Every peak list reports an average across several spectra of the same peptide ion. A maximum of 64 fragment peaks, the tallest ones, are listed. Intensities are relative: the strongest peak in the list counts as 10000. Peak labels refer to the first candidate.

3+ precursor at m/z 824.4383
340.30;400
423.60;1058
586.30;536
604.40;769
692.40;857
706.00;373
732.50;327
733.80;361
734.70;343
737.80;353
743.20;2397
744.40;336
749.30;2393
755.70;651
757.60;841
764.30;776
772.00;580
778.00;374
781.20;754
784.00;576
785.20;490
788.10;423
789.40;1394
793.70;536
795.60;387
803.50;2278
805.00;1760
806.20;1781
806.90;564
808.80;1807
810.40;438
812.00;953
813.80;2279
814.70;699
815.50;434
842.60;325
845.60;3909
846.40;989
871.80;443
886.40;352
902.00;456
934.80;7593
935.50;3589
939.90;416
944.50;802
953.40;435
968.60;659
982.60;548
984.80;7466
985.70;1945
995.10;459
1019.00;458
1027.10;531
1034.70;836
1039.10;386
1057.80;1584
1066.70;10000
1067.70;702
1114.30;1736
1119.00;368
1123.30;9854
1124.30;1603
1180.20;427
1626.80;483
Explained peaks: y7 845.60; y7^2+ 423.60; y16^2+ 934.80; y17^2+ 984.80; y18^2+ 1066.70; y19^2+ 1123.30; y19^3+ 749.30; b3 340.30; b5 604.40; b14 1626.80; b14^2+ 813.80; b18^2+ 1019.00; y19-H2O^3+ 743.20; b5-H2O 586.30; b14-H2O^2+ 805.00; y8 or b8 944.50; y9 or y18-H2O^2+ 1057.80; y7 13C 846.40
Candidates:
- ILLYTPENEHFGIVPLEAM[Oxidation]LR [firm, 99%]
Monoisotopic mass: 2470.2930 Da; Matched intensity: 60%; Stretches of unproven order: P6-V14, P15-A18, M19-R21

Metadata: The sample was obtained from Schizosaccharomyces pombe. Fragmentation type: CID. The fragment scans are low resolution (about ±0.5 m/z).